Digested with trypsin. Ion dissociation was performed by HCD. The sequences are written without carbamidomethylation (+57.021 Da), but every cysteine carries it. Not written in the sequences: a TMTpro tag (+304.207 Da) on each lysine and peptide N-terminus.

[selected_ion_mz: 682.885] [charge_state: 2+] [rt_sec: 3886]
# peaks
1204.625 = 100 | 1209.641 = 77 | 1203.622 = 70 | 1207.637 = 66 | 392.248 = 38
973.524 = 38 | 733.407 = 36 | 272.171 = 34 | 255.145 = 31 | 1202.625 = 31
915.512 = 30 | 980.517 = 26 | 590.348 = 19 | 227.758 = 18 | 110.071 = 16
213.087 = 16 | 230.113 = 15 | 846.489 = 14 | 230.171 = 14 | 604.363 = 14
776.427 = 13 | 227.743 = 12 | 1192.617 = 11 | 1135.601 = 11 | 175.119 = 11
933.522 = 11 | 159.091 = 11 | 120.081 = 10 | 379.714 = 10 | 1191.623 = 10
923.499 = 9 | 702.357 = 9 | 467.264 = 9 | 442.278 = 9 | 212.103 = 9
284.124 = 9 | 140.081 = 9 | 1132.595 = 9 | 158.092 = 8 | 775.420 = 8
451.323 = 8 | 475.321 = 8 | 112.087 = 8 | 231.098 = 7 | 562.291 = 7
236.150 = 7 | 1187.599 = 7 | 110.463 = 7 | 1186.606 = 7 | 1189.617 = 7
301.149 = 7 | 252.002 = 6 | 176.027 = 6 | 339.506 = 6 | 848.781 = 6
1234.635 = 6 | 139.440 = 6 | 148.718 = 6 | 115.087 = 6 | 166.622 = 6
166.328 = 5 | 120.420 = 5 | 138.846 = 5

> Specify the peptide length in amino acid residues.
9 residues long.

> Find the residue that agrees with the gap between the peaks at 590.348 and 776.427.
Here the gap is 186.079, a match for tryptophan (W) with its residue mass of 186.079.

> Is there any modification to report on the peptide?
No modification to report.

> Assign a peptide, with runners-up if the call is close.
- SPTWFGIPR | 0.99

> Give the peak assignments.
b1+	392.248
y8+	973.524
y2+	272.171
y2-NH3+	255.145
b6+	980.517
b3+	590.348
b4+	776.427
y1+	175.119
Imm-W	159.091
Imm-F	120.081
b5+	923.499
internal-PTWFGI	702.357
y4+	442.278
y1-NH3+	158.092
y6+	775.420
Imm-R-NH3	112.087

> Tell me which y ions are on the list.
y1, y2, y4, y6 and y8.

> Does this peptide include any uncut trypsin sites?
No site was missed.

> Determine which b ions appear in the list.
b1, b3, b4, b5 and b6.